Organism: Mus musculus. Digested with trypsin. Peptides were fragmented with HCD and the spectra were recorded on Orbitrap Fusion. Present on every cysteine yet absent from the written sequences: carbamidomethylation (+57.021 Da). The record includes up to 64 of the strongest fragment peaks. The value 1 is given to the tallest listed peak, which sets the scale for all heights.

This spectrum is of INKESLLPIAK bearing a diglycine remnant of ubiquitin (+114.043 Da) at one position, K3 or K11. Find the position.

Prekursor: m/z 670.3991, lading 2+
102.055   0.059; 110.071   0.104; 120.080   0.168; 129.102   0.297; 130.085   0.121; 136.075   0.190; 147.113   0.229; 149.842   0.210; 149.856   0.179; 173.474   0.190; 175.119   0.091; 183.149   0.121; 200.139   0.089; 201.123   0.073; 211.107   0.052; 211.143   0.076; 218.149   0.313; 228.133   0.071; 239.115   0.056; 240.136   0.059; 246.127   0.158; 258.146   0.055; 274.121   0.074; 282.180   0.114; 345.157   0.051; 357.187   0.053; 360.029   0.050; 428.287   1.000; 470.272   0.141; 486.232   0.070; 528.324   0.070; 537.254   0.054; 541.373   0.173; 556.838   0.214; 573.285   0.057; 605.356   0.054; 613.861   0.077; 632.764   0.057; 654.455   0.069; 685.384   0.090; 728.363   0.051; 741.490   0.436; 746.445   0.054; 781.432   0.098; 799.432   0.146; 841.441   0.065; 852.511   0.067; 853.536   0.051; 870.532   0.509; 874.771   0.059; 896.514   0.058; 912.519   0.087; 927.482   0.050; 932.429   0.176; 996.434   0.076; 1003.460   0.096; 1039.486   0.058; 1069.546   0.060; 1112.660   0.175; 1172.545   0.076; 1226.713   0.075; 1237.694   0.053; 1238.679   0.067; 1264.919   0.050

There is a fit between y(4) at 428.287, y(7) at 741.490 and y(8) at 870.532 and K3, and none between y(4) at 428.287, y(7) at 741.490 and y(8) at 870.532 and K11. It is on K3, making the peptide INK[GG]ESLLPIAK.

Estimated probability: 0.99
Labelled peaks: immonium E 102.06, y(1)-H2O 129.10, y(1)-NH3 130.09, y(1) 147.11, internal-LP-CO 183.15, a(2) 200.14, y(2)-NH3 201.12, b(2)-NH3 211.11, internal-LP 211.14, y(2) 218.15, b(2) 228.13, internal-PIA 282.18, internal-NK[GG] 357.19, y(4) 428.29, b(3) 470.27, internal-NK[GG]E 486.23, y(5) 541.37, y(9)++ 556.84, y(10)++ 613.86, y(6) 654.46, y(7) 741.49, b(6)-H2O 781.43, b(6) 799.43, y(8)-H2O 852.51, y(8) 870.53, b(7) 912.52, y(9) 1112.66, y(10) 1226.71